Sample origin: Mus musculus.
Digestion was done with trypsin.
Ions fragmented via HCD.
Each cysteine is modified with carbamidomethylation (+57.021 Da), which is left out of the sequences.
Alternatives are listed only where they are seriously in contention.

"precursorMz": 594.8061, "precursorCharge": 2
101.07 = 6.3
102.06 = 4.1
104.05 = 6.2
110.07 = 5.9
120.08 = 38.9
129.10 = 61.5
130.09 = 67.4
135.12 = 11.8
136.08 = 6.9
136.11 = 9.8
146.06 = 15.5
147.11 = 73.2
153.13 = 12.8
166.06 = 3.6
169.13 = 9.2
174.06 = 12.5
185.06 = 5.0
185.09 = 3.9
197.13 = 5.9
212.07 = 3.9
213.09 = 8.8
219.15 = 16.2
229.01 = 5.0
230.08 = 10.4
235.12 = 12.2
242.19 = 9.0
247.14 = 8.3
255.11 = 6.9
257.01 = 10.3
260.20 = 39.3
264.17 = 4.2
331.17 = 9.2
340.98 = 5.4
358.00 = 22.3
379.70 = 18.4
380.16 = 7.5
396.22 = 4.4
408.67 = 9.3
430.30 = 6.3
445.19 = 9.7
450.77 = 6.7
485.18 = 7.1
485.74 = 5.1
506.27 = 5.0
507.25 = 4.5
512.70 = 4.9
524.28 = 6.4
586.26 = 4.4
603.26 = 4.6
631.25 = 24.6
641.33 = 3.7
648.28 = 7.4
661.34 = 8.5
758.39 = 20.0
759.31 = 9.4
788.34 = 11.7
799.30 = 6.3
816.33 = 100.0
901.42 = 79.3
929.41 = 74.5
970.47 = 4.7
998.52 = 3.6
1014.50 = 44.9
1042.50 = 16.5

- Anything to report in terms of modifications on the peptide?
  Yes. Mods: acetylation on the N-terminus.

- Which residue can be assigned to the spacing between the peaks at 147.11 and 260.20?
  The step is 113.09; leucine or isoleucine (L/I) has residue mass 113.08 and matches it.

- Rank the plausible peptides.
  (ac)-MDRGEQGLLK
Confidence: very strong

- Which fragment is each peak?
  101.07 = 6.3 immonium Q
102.06 = 4.1 immonium E
104.05 = 6.2 immonium M
110.07 = 5.9 n/a
120.08 = 38.9 n/a
129.10 = 61.5 y1-H2O+
130.09 = 67.4 y1-NH3+
135.12 = 11.8 n/a
136.08 = 6.9 n/a
136.11 = 9.8 n/a
146.06 = 15.5 a1+
147.11 = 73.2 y1+
153.13 = 12.8 n/a
166.06 = 3.6 n/a
169.13 = 9.2 n/a
174.06 = 12.5 b1+
185.06 = 5.0 n/a
185.09 = 3.9 n/a
197.13 = 5.9 n/a
212.07 = 3.9 n/a
213.09 = 8.8 n/a
219.15 = 16.2 n/a
229.01 = 5.0 n/a
230.08 = 10.4 n/a
235.12 = 12.2 n/a
242.19 = 9.0 y2-H2O+
247.14 = 8.3 n/a
255.11 = 6.9 n/a
257.01 = 10.3 n/a
260.20 = 39.3 y2+
264.17 = 4.2 n/a
331.17 = 9.2 n/a
340.98 = 5.4 n/a
358.00 = 22.3 n/a
379.70 = 18.4 n/a
380.16 = 7.5 b6++
396.22 = 4.4 n/a
408.67 = 9.3 b7++
430.30 = 6.3 y4+
445.19 = 9.7 b3+
450.77 = 6.7 y8++
485.18 = 7.1 b4-NH3+
485.74 = 5.1 n/a
506.27 = 5.0 n/a
507.25 = 4.5 n/a
512.70 = 4.9 n/a
524.28 = 6.4 n/a
586.26 = 4.4 n/a
603.26 = 4.6 a5+
631.25 = 24.6 b5+
641.33 = 3.7 n/a
648.28 = 7.4 n/a
661.34 = 8.5 n/a
758.39 = 20.0 n/a
759.31 = 9.4 b6+
788.34 = 11.7 a7+
799.30 = 6.3 b7-NH3+
816.33 = 100.0 b7+
901.42 = 79.3 a8+
929.41 = 74.5 b8+
970.47 = 4.7 n/a
998.52 = 3.6 y9-NH3+
1014.50 = 44.9 a9+
1042.50 = 16.5 b9+

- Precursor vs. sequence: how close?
  The calculated m/z is 594.8057, so the error is +0.7 ppm.